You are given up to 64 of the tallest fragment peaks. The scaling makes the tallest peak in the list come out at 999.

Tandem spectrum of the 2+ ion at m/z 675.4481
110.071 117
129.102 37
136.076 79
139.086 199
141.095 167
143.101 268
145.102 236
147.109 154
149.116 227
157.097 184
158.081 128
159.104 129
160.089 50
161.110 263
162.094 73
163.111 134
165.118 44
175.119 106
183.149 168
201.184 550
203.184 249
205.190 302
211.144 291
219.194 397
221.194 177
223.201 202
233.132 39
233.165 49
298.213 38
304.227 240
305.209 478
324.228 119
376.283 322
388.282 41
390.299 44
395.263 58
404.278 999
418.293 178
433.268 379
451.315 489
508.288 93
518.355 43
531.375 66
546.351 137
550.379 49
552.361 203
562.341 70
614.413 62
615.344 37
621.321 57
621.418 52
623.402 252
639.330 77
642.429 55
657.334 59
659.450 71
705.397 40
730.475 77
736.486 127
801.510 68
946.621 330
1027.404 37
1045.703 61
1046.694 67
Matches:
1) [+304.2054]-VPLIATK[+304.2054] (0.98)
Modified residues: an iTRAQ 8-plex tag on the N-terminus and an iTRAQ 8-plex tag on K7; Precursor error: -6.4 ppm; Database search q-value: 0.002; Protein: Uncharacterized protein (PHATRDRAFT_49509, B7GAU8); Protein positions: 457-463; Taxon: Phaeodactylum tricornutum
Fragment matches:
298.21: internal LIA
305.21: whole tag
324.23: internal PLI
376.28: a1
395.26: internal PLIA
404.28: b1
451.32: y1
552.36: y2
614.41: b3
623.40: y3
736.49: y4
946.62: y6

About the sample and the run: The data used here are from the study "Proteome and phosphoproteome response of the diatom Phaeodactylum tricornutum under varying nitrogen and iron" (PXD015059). Species: Phaeodactylum tricornutum. Conditions of this sample: material: cells. enzyme=trypsin. Instrument used: LTQ Orbitrap Velos.